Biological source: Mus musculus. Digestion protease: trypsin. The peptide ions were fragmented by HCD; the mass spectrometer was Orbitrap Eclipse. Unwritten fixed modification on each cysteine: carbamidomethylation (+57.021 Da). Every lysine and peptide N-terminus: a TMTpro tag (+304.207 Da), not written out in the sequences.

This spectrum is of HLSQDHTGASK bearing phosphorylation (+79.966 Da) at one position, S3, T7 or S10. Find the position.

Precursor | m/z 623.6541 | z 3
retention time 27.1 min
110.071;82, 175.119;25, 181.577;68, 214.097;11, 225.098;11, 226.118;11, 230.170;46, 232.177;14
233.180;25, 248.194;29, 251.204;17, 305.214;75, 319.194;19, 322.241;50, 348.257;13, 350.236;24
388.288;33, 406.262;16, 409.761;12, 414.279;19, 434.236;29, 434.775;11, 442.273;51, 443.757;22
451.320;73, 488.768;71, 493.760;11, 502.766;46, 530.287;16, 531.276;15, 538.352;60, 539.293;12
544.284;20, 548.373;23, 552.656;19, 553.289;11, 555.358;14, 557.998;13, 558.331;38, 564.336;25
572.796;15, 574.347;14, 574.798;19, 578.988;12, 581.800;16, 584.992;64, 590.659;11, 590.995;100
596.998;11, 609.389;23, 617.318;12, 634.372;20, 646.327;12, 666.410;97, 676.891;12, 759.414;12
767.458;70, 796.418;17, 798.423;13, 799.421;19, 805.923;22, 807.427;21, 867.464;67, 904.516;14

y5 at 767.458 and y6 at 904.516: consistent with S3, not with T7. When tested against y2 at 538.352, y4 at 666.410 and y5 at 767.458, the placement at S3 holds and the placement at S10 does not. It is on S3, making the peptide HLS(+79.97)QDHTGASK.

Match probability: 99%
Marked peaks:
p-H3PO4³⁺: 591.00
y4: 666.41
immonium H: 110.07
whole tag: 305.21
y1: 451.32
y5: 767.46
b5-H3PO4: 867.46
y2: 538.35
b1: 442.27
b6-H3PO4²⁺: 502.77
b5-H3PO4²⁺: 434.24
y3: 609.39
y6-H2O²⁺: 443.76
a1: 414.28
b8-H3PO4²⁺: 581.80
b2: 555.36
y6: 904.52
b9-H3PO4²⁺: 617.32
b7-H3PO4²⁺: 553.29